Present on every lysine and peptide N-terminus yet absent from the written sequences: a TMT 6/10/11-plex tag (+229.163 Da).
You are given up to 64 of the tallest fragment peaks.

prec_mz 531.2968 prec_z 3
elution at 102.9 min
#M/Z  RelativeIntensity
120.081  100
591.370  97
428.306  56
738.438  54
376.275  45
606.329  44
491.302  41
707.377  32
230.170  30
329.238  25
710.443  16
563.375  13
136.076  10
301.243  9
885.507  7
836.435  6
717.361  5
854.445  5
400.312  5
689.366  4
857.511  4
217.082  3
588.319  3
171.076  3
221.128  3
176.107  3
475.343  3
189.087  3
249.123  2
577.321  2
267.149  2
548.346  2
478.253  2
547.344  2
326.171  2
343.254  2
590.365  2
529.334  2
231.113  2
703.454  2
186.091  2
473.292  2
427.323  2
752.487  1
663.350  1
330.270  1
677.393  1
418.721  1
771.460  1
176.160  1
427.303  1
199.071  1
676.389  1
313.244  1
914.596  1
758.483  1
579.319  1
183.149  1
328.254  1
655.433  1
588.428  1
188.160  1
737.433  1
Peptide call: VVYFFTDDK
Confidence: 0.99
Modifications: only the fixed ones; Elemental formula: C71[13C]8H116N12[15N]2O20; Calculated mass: 1590.8699 Da; Mass error: -0.9 ppm; Bond coverage: 8 of 8; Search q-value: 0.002; From protein: Phosphoacetylglucosamine mutase (nst, Q9VTZ4); Protein positions: 289-297
Fragment ions: imm(F) at 120.081, imm(Y) at 136.076, internal TD-CO at 189.087, internal TD-H2O at 199.071, internal TD at 217.082, internal FT-CO at 221.128, cleaved tag at 230.170, internal FT-H2O at 231.113, internal FT at 249.123, a1 at 301.243, b1 at 329.238, y1 at 376.275, a2 at 400.312, y5-H2O++ at 418.721, b2 at 428.306, y2-H2O at 473.292, y2 at 491.302, a3 at 563.375, y3-H2O at 588.319, b3 at 591.370, y3 at 606.329, y4-H2O at 689.366, y4 at 707.377, a4 at 710.443, b4 at 738.438, y5-H2O at 836.435, y5 at 854.445, a5 at 857.511, b5 at 885.507

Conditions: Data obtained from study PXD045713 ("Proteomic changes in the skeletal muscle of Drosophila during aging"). Material from Drosophila melanogaster was analysed. The peptides come from proteins digested with trypsin. Instrument: Orbitrap Fusion, HCD.